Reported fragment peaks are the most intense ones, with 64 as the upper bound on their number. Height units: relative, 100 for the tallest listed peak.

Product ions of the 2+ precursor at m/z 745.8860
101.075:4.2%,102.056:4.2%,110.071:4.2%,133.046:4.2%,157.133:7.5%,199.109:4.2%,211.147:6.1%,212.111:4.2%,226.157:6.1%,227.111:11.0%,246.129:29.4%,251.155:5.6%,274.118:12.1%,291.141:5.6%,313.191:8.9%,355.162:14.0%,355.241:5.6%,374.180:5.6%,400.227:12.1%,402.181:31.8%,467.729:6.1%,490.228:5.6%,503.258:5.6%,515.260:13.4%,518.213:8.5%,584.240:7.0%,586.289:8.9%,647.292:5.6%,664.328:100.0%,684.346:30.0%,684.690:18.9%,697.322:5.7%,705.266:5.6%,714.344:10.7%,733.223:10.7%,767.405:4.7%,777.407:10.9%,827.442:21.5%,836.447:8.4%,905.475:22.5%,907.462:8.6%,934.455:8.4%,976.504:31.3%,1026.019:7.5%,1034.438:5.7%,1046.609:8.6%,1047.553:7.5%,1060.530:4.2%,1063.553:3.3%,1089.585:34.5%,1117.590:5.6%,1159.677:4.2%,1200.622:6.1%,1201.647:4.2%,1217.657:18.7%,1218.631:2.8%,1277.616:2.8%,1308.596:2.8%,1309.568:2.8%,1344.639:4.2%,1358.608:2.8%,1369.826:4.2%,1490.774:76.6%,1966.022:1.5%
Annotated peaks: 664.33 is y5, 777.41 is y6 +I, 905.48 is y7 +Q, 976.50 is y8 +A, 1089.59 is y9 +L, 1217.66 is y10 +Q, 274.12 is b2 +C[Carbamidomethyl]L, 402.18 is b3 +Q, 515.26 is b4 +L, 586.29 is b5 +A, 714.34 is b6 +Q, 827.44 is b7 +I, 1344.64 is b11, 647.29 is y5-NH3, 1200.62 is y10-NH3, 697.32 is b6-NH3, 907.46 is b8-NH3, 246.13 is a2, 374.18 is a3, 355.16 is int PEQ
Top hit: C[Carbamidomethyl]LQLAQIPEQYK
Reliability: 99%
Mods: carbamidomethylation on C1 | Mass error: -1.6 ppm | Intensity explained: 52% | Bonds covered: 7 of 11

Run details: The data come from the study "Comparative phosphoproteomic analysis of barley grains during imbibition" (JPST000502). Sample conditions: organism: Hordeum vulgare; strain: Golden Promise; material: embryo; extract: phosphopeptide enrichment (HAMMOC, titania). Proteolysis: trypsin. Spectra were acquired on TripleTOF 5600.